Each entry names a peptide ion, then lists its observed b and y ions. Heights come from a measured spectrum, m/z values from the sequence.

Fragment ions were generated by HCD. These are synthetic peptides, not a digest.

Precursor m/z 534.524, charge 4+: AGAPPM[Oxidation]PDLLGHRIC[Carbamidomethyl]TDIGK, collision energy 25
129.066 6 b2+
200.103 6 b3+
297.156 2 b4+
317.218 4 y3+
394.208 2 b5+
532.284 3 y14+++
534.934 3 b15+++
541.244 2 b6+
550.287 1 y9++
578.798 8 y10++
613.647 19 y16+++
635.340 4 y11++
645.997 100 y17+++
669.677 4 y18+++
691.882 4 y12++
797.922 17 y14++
919.966 4 y16++

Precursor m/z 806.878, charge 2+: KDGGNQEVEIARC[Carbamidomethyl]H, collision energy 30
156.077 100 y1+
472.215 33 b5+
543.246 67 y4+
656.330 33 y5+
685.318 83 y12++
729.344 67 b13++
742.831 83 y13++
785.372 67 y6+
828.385 33 b8+
884.441 67 y7+
957.427 33 b9+
1013.483 50 y8+
1141.548 33 b11+

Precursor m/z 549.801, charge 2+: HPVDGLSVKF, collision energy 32
166.086 33 y1+
235.119 80 b2+
294.181 100 y2+
334.187 9 b3+
353.680 5 b7++
393.250 9 y3+
449.214 9 b4+
467.261 12 b9++
480.282 12 y4+
481.271 37 y9++
506.236 10 b5+
593.366 2 y5+
619.320 28 b6+
706.352 67 b7+
765.414 24 y7+
805.420 73 b8+
864.483 20 y8+
961.535 65 y9+

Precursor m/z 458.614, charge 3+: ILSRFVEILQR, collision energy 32
175.119 10 y1+
227.175 4 b2+
303.178 6 y2+
416.262 15 y3+
470.309 2 b4+
529.346 13 y4+
530.817 2 y8++
574.333 100 y9++
617.377 2 b5+
630.875 94 y10++
658.388 12 y5+
716.445 2 b6+
757.457 4 y6+
845.488 14 b7+
904.525 6 y7+
958.572 3 b8+

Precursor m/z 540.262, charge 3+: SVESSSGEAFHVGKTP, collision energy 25
116.071 21 y1+
187.108 100 b2+
217.118 17 y2+
316.150 18 b3+
319.685 1 y6++
345.213 2 y3+
393.219 1 y7++
402.235 9 y4+
403.182 4 b4+
428.737 4 y8++
493.259 2 y9++
501.303 4 y5+
521.769 17 y10++
565.285 17 y11++
608.801 23 y12++
638.362 4 y6+
652.318 47 y13++
716.839 97 y14++
752.357 2 b15++
785.430 2 y7+
856.468 2 y8+
1042.532 2 y10+
1129.564 1 y11+
1217.543 2 b12+

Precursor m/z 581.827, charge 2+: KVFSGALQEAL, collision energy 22
132.102 28 y1+
203.139 43 y2+
228.171 5 b2+
332.182 15 y3+
352.211 3 b7++
375.239 15 b3+
416.240 15 b8++
460.240 13 y4+
462.271 5 b4+
480.761 100 b9++
516.280 73 b10++
519.293 3 b5+
573.324 14 y5+
590.330 23 b6+
701.383 3 y7+
703.414 36 b7+
788.415 10 y8+
831.472 48 b8+
935.483 7 y9+
960.515 88 b9+
1031.552 54 b10+

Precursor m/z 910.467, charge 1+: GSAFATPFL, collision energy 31
216.098 5 b3+
279.170 27 y2+
363.166 6 b4+
376.223 100 y3+
434.203 7 b5+
477.271 25 y4+
535.251 11 b6+
632.304 1 b7+
779.372 1 b8+

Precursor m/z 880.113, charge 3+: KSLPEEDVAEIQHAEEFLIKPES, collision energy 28
106.050 1 y1+
216.134 4 b2+
235.092 3 y2+
329.218 16 b3+
332.145 100 y3+
460.240 31 y4+
485.248 2 b9++
549.769 2 b10++
555.314 2 b5+
573.324 4 y5+
650.333 9 y11++
684.356 4 b6+
686.408 2 y6+
738.870 8 b13++
770.904 3 y13++
774.389 9 b14++
799.383 7 b7+
833.477 3 y7+
838.910 12 b15++
870.944 5 y15++
898.452 4 b8+
903.431 16 b16++
962.519 3 y8+
969.489 8 b9+
976.965 24 b17++
1033.507 29 b18++
1090.050 20 b19++
1091.562 5 y9+
1098.531 6 b10+
1154.097 6 b20++
1155.560 13 y20++
1162.599 3 y10+
1211.615 5 b11+
1255.619 4 y22++
1299.658 3 y11+
1339.674 3 b12+

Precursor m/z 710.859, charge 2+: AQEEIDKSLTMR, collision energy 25
200.103 67 b2+
329.146 67 b3+
458.188 67 b4+
546.790 33 y9++
607.323 67 y5+
611.311 100 y10++
675.340 33 y11++
735.418 67 y6+
850.445 100 y7+
963.529 67 y8+
1092.572 67 y9+
1221.614 67 y10+

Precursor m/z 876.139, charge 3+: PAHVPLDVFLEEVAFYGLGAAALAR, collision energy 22
175.119 7 y1+
246.156 13 y2+
359.240 11 y3+
405.224 5 b4+
430.277 18 y4+
501.314 22 y5+
572.352 28 y6+
609.830 6 b11++
629.373 83 y7+
640.362 4 y13++
674.351 49 b12++
723.885 38 b13++
730.388 4 b7+
742.457 23 y8+
759.404 70 b14++
799.478 100 y9+
832.938 55 b15++
914.469 60 b16++
942.980 34 b17++
962.542 49 y10+
999.522 56 b18++
1028.033 28 b19++
1063.552 29 b20++
1099.070 28 b21++
1109.610 45 y11+
1134.589 15 b22++
1180.647 33 y12+
1191.131 13 b23++
1218.652 5 b11+
1279.716 5 y13+
1347.694 5 b12+
1446.763 4 b13+

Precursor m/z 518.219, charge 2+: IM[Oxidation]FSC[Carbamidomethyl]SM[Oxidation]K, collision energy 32
147.113 7 y1+
261.127 47 b2+
294.148 7 y2+
381.180 13 y3+
388.159 3 y6++
408.195 4 b3+
461.677 20 y7++
541.211 14 y4+
628.243 38 y5+
775.311 100 y6+
922.347 54 y7+

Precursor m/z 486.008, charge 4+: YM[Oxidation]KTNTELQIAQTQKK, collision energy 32
147.113 19 y1+
252.661 3 y4++
275.208 22 y2+
311.106 17 b2+
316.690 3 y5++
352.208 22 y6++
378.173 4 b6++
396.231 1 y10+++
403.266 11 y3+
408.751 19 y7++
439.201 3 b3+
442.695 29 b7++
472.780 17 y8++
499.237 39 b8++
504.314 59 y4+
529.322 33 y9++
540.249 9 b4+
544.309 6 y14+++
563.266 41 b9++
593.321 10 y15+++
593.843 10 y10++
619.808 3 b10++
632.373 59 y5+
644.367 8 y11++
654.292 7 b5+
701.388 2 y12++
703.410 100 y6+
751.912 6 y13++
755.339 4 b6+
816.494 47 y7+
884.382 20 b7+
944.552 7 y8+
997.466 11 b8+
1057.636 2 y9+
1125.525 7 b9+